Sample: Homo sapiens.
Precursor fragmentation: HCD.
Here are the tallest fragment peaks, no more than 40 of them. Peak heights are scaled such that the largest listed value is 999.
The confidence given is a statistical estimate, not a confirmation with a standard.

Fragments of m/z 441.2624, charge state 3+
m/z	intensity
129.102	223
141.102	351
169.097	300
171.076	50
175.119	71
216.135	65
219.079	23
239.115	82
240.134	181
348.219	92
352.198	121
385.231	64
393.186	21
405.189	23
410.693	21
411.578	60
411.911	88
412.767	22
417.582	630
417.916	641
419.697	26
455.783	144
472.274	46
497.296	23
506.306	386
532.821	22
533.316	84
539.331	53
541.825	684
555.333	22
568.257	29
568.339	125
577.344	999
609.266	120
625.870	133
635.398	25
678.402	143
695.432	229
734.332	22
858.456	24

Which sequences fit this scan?
APAATSKPGLRPR, probability 99%

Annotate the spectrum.
a2 = 141.102 | b2 = 169.097 | y1 = 175.119 | internal SK = 216.135 | b3 = 240.134 | y6 2+ = 348.219 | y11 3+ = 385.231 | y12 3+ = 417.582 | y12 3+ 13C = 417.916 | y8 2+ = 455.783 | y9-H2O 2+ = 497.296 | y9 2+ = 506.306 | y10-H2O 2+ = 532.821 | y10-NH3 2+ = 533.316 | y10 2+ = 541.825 | y11-H2O 2+ = 568.339 | y11 2+ = 577.344 | y12 2+ = 625.870 | y6-NH3 = 678.402 | y6 = 695.432